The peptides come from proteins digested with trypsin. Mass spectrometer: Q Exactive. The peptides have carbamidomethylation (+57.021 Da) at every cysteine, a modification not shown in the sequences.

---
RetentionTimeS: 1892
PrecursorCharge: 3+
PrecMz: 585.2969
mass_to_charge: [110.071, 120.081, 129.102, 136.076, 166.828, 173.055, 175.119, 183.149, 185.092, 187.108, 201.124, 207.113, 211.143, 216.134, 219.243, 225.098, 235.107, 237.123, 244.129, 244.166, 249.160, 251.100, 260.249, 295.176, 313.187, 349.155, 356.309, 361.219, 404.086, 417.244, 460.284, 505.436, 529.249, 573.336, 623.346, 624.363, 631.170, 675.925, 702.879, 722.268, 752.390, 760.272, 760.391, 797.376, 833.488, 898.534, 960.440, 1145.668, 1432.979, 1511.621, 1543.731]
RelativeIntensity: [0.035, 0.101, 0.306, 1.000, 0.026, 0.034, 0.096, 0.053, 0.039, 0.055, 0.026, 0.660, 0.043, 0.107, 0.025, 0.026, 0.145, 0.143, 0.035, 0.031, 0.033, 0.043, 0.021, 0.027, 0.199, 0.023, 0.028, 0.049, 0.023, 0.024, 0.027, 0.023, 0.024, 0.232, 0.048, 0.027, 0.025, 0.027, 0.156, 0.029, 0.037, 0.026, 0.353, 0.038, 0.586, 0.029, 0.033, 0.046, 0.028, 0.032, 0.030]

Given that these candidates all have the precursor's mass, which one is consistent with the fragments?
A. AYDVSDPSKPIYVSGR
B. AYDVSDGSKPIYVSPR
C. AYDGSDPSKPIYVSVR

Answer C: AYDGSDPSKPIYVSVR. Counting the matched b and y ions gives 4 for A, 4 for B and 11 for C.

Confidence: 99%
Explained peaks:
136.076	imm. Y
173.055	internal DG
175.119	y1
183.149	internal PI-CO
185.092	internal PS
187.108	internal VS
207.113	a2
211.143	internal PI
216.134	internal SK
235.107	b2
295.176	internal PSK-H2O
313.187	internal PSK
361.219	y3
417.244	y7++
460.284	y4
573.336	y10++
623.346	y5
702.879	y13++
760.391	y14++
833.488	y7
1145.668	y10